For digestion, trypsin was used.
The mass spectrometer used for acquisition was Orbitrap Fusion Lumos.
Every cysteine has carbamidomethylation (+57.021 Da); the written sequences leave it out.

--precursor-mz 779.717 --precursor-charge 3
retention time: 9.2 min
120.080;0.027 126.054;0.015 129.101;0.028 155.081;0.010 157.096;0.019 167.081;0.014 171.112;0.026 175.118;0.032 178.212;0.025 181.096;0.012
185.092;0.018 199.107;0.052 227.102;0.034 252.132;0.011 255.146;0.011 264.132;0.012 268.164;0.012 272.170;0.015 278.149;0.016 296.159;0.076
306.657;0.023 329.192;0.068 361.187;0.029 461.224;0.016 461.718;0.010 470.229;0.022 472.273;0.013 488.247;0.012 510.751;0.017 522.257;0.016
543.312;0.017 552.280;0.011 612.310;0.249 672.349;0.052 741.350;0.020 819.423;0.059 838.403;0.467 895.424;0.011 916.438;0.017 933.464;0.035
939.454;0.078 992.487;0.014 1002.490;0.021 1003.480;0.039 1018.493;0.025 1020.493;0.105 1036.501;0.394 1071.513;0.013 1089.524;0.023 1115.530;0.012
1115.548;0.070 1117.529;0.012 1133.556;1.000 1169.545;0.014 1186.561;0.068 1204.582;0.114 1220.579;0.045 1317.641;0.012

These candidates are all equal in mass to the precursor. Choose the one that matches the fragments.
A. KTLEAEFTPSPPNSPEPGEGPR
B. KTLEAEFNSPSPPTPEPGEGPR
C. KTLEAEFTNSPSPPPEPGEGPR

B: KTLEAEFNSPSPPTPEPGEGPR.

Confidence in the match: very high, 99%
Assignments:
175.118 → y1 +R
272.170 → y2 +P
329.192 → y3 +G
612.310 → y6 +PGE
306.657 → y6(2+)
741.350 → y7 +E
838.403 → y8 +P
939.454 → y9 +T
470.229 → y9(2+)
1036.501 → y10 +P
1133.556 → y11 +P
1220.579 → y12 +S
1317.641 → y13 +P
472.273 → b4
543.312 → b5 +A
672.349 → b6 +E
819.423 → b7 +F
933.464 → b8 +N
1020.493 → b9 +S
510.751 → b9(2+)
1204.582 → b11 +PS
255.146 → y2-NH3
461.224 → y9-H2O(2+)
461.718 → y9-NH3(2+)
1018.493 → y10-H2O
1115.548 → y11-H2O
916.438 → b8-NH3
1002.490 → b9-H2O
1186.561 → b11-H2O
155.081 → int PG
157.096 → int SP-CO
167.081 → int SP-H2O
171.112 → int PT-CO
181.096 → int PT-H2O
185.092 → int SP
199.107 → int PT
227.102 → int PE
278.149 → int PPT-H2O
296.159 → int PPT
522.257 → int PPTPE
120.080 → imm F